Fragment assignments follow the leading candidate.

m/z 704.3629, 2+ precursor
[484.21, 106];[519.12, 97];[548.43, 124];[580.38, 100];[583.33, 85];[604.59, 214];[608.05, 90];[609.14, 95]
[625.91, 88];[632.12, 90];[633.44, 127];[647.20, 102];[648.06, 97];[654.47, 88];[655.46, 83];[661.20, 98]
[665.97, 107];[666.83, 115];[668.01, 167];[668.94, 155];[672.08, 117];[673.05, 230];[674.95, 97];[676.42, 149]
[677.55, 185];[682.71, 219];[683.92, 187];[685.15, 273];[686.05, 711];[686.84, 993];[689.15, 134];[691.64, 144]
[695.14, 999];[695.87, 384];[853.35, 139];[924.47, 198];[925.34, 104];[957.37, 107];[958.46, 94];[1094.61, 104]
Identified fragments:
| m/z | ion |
|---|---|
| 633.44 | y7 |
| 853.35 | y9 +M(+31.99)G |
| 924.47 | y10 +A |
| 1094.61 | y12 +GI |
| 604.59 | y13(2+) +I |
| 484.21 | b5 |
| 695.14 | parent-H2O(2+) |
| 925.34 | y10 iso1 |
First choice: AEIGIAM(+31.99)GSGTAVAK
Assignment confidence: 85%
Modifications: dioxidation on M7 | Formula: C58H102N16O22S | Error: +2.6 ppm | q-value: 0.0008 | Neutral mass: 1406.711 Da | Residues the ladder does not order: A1-E2, G4-I5, M7-G8, S9-K15

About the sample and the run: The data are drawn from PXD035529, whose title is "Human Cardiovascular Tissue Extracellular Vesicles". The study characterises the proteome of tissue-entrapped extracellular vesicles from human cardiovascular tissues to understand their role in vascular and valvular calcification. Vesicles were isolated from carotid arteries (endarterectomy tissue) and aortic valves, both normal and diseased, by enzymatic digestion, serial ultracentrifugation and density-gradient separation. Proteolysis: trypsin. Acquisition details: instrument Orbitrap Fusion Lumos, fragmentation CID. The fragment scans are low resolution (about ±0.5 m/z).